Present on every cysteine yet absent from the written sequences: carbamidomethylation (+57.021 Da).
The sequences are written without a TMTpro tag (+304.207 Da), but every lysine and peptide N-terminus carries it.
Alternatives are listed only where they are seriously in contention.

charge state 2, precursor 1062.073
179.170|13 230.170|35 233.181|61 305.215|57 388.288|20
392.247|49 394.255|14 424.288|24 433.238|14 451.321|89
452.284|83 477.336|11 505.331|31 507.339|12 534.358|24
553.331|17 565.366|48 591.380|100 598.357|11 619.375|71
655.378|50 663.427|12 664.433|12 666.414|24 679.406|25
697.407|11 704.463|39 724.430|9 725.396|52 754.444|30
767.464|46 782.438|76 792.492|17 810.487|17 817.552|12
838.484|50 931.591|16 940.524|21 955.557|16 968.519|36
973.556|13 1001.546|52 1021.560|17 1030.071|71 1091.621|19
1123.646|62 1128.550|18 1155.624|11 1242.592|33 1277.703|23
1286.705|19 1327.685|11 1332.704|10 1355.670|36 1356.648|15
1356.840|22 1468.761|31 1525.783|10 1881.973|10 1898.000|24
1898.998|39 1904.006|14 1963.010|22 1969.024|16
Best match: SLNYWCNLLGM[+15.9949]K (99%)
PTMs: oxidation on M11 | Formula: C83[13C]14H153N19[15N]4O25S2 | Theoretical neutral mass: 2122.1200 Da | Taxon: Homo sapiens | Observed mass: 2122.131 Da | Order not shown by the fragments: none
What each peak is:
m/z 591.380: a3
m/z 451.321: y1
m/z 782.438: b4
m/z 1030.071: parent-CH4SO^2
m/z 619.375: b3
m/z 305.215: cleaved tag
m/z 655.378: y3
m/z 392.247: b1
m/z 704.463: y4-CH4SO
m/z 968.519: b5
m/z 1355.670: b8
m/z 1242.592: b7
m/z 505.331: b2
m/z 1468.761: b9
m/z 754.444: a4
m/z 534.358: y2-CH4SO
m/z 1277.703: y8-CH4SO
m/z 940.524: a5
m/z 1091.621: y7-CH4SO
m/z 1128.550: b6
m/z 931.591: y6-CH4SO
m/z 817.552: y5-CH4SO
m/z 598.357: y2
m/z 1327.685: a8
m/z 1155.624: y7
m/z 477.336: a2
m/z 1525.783: b10
Probably mixed in: FICIYPAYLNNK (2+, m/z 1062.60): b2 565.366, y3 679.406, b3 725.396, y4 792.492, b4 838.484, y5 955.557, b5 1001.546, y7 1123.646, y8 1286.705, b8 1332.704

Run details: The sample was sourced from Homo sapiens. Experimental condition: material: cells; health: childhood B cell precursor acute lymphoblastic leukemia; extract: soluble protein after heat treatment; fraction: 57. Protease for the digest: trypsin. MS instrument: Q Exactive HF | fragmentation: HCD.